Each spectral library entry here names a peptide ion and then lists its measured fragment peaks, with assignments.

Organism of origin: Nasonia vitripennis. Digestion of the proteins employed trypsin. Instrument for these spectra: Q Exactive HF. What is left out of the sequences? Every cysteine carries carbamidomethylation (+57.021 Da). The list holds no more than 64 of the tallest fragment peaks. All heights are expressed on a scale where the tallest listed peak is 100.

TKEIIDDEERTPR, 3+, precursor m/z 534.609
* mz:127.09 ab:2
* mz:129.10 ab:92
* mz:130.09 ab:8
* mz:131.08 ab:19
* mz:136.08 ab:3
* mz:145.10 ab:6
* mz:147.11 ab:11
* mz:155.08 ab:3
* mz:159.08 ab:8
* mz:173.09 ab:5
* mz:175.12 ab:4 "y1"
* mz:185.13 ab:3
* mz:195.11 ab:3
* mz:199.18 ab:6 "int II-CO"
* mz:212.10 ab:3
* mz:212.14 ab:6 "b2-H2O"
* mz:213.12 ab:3 "b2-NH3"
* mz:215.14 ab:4 "int EI-CO"
* mz:218.15 ab:5
* mz:226.12 ab:4
* mz:227.18 ab:3 "int II"
* mz:230.15 ab:15 "b2"
* mz:240.13 ab:7 "int KE-H2O"
* mz:243.13 ab:3 "int EI"
* mz:258.14 ab:3 "int KE"
* mz:265.16 ab:3 "y4(2+)"
* mz:286.14 ab:4
* mz:304.16 ab:3
* mz:329.68 ab:9 "y5(2+)"
* mz:359.19 ab:9 "b3"
* mz:394.21 ab:12 "y6(2+)"
* mz:416.22 ab:3
* mz:428.29 ab:6
* mz:451.72 ab:13 "y7(2+)"
* mz:466.74 ab:4
* mz:477.77 ab:3
* mz:495.26 ab:5
* mz:495.58 ab:3
* mz:500.93 ab:5 "y12(3+)"
* mz:509.23 ab:6 "y8(2+)"
* mz:528.61 ab:2 "parent-H2O(3+)"
* mz:528.94 ab:3
* mz:565.77 ab:15 "y9(2+)"
* mz:579.22 ab:3
* mz:593.30 ab:3
* mz:602.28 ab:4
* mz:622.32 ab:36 "y10(2+)"
* mz:628.82 ab:3
* mz:632.33 ab:3
* mz:633.33 ab:4
* mz:664.83 ab:4
* mz:673.31 ab:6
* mz:677.83 ab:14 "y11-H2O(2+)"
* mz:686.37 ab:5
* mz:686.84 ab:100 "y11(2+)"
* mz:710.35 ab:4
* mz:713.35 ab:3
* mz:713.87 ab:5
* mz:714.36 ab:7 "b12(2+)"
* mz:750.88 ab:3 "y12(2+)"
* mz:786.44 ab:3
* mz:814.46 ab:3
* mz:843.46 ab:3
* mz:1000.43 ab:4 "y8-NH3"
Match probability: 0.99

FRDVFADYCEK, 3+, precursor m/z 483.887
* mz:103.05 ab:4
* mz:110.07 ab:3
* mz:120.08 ab:100 "imm F"
* mz:127.09 ab:2
* mz:129.10 ab:14 "y1-H2O"
* mz:130.09 ab:5 "y1-NH3"
* mz:133.04 ab:5 "imm C(cam)"
* mz:136.08 ab:23 "imm Y"
* mz:141.07 ab:4
* mz:147.11 ab:10 "y1"
* mz:159.08 ab:2 "int AD-CO"
* mz:175.12 ab:4
* mz:181.10 ab:2
* mz:183.15 ab:2
* mz:185.16 ab:1
* mz:187.07 ab:4 "int AD"
* mz:187.11 ab:2
* mz:187.14 ab:6
* mz:191.12 ab:4 "int FA-CO"
* mz:210.10 ab:1 "b3(2+)"
* mz:215.31 ab:1
* mz:219.11 ab:2 "int FA"
* mz:240.13 ab:3
* mz:245.64 ab:10
* mz:251.10 ab:9 "int DY-CO"
* mz:258.14 ab:7 "y2-H2O"
* mz:261.13 ab:9
* mz:276.15 ab:8 "y2"
* mz:279.10 ab:2 "int DY"
* mz:287.15 ab:3 "b2-NH3"
* mz:290.08 ab:6 "int CE"
* mz:300.13 ab:2 "y4(2+)"
* mz:302.50 ab:1
* mz:304.17 ab:1 "b2"
* mz:310.66 ab:1
* mz:319.18 ab:23
* mz:324.10 ab:3 "int YC"
* mz:334.14 ab:1 "int FAD"
* mz:347.22 ab:1
* mz:348.12 ab:1
* mz:350.13 ab:1 "int ADY"
* mz:354.69 ab:10
* mz:402.18 ab:3 "b3-NH3"
* mz:419.20 ab:30 "b3"
* mz:436.18 ab:22 "y3"
* mz:439.12 ab:3 "int DYC"
* mz:474.30 ab:1
* mz:490.28 ab:15 "a4"
* mz:518.27 ab:54 "b4"
* mz:521.25 ab:3
* mz:544.28 ab:4
* mz:589.31 ab:4
* mz:599.25 ab:32 "y4"
* mz:637.34 ab:14 "a5"
* mz:665.34 ab:36 "b5"
* mz:696.27 ab:2 "y5-H2O"
* mz:708.38 ab:5 "a6"
* mz:714.27 ab:41 "y5"
* mz:714.42 ab:1
* mz:736.38 ab:6 "b6"
* mz:767.30 ab:2 "y6-H2O"
* mz:785.31 ab:31 "y6"
* mz:851.40 ab:6 "b7"
* mz:932.38 ab:1 "y7"
Match probability: 0.99

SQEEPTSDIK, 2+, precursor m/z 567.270
* mz:84.04 ab:4 "imm E-H2O"
* mz:84.08 ab:34 "imm K-NH3"
* mz:86.10 ab:38 "imm L/I"
* mz:101.07 ab:4 "imm Q"
* mz:102.05 ab:14 "imm E"
* mz:105.07 ab:64
* mz:110.07 ab:29
* mz:115.09 ab:6
* mz:120.08 ab:15
* mz:129.10 ab:97 "y1-H2O"
* mz:130.09 ab:15 "y1-NH3"
* mz:136.08 ab:11
* mz:143.08 ab:5
* mz:147.11 ab:34 "y1"
* mz:173.09 ab:4
* mz:175.12 ab:21
* mz:181.06 ab:26
* mz:186.12 ab:4
* mz:187.14 ab:16
* mz:188.10 ab:4 "a2"
* mz:198.09 ab:4 "b2-H2O"
* mz:199.07 ab:20 "b2-NH3"
* mz:199.11 ab:4 "int PT"
* mz:201.09 ab:10
* mz:201.12 ab:5
* mz:215.14 ab:10
* mz:216.10 ab:100 "b2"
* mz:216.13 ab:4
* mz:235.11 ab:24
* mz:241.08 ab:10
* mz:258.11 ab:17 "int QE"
* mz:260.20 ab:28 "y2"
* mz:260.23 ab:3
* mz:288.20 ab:4
* mz:328.11 ab:12 "b3-NH3"
* mz:345.14 ab:20 "b3"
* mz:383.15 ab:4
* mz:401.17 ab:27 "int PTSD"
* mz:406.23 ab:3
* mz:413.19 ab:3
* mz:439.25 ab:4
* mz:462.26 ab:10 "y4"
* mz:486.26 ab:4
* mz:487.28 ab:4
* mz:514.24 ab:5
* mz:533.74 ab:6
* mz:600.38 ab:4
* mz:604.29 ab:4
* mz:633.80 ab:3
* mz:636.32 ab:10
* mz:642.35 ab:4 "y6-H2O"
* mz:660.36 ab:89 "y6"
* mz:677.81 ab:4
* mz:728.40 ab:5
* mz:734.38 ab:4
* mz:744.36 ab:5
* mz:765.36 ab:12
* mz:771.38 ab:11 "y7-H2O"
* mz:789.40 ab:22 "y7"
* mz:890.44 ab:4
* mz:900.43 ab:19 "y8-H2O"
* mz:918.44 ab:64 "y8"
* mz:993.45 ab:5
* mz:1029.48 ab:4
Match probability: 0.99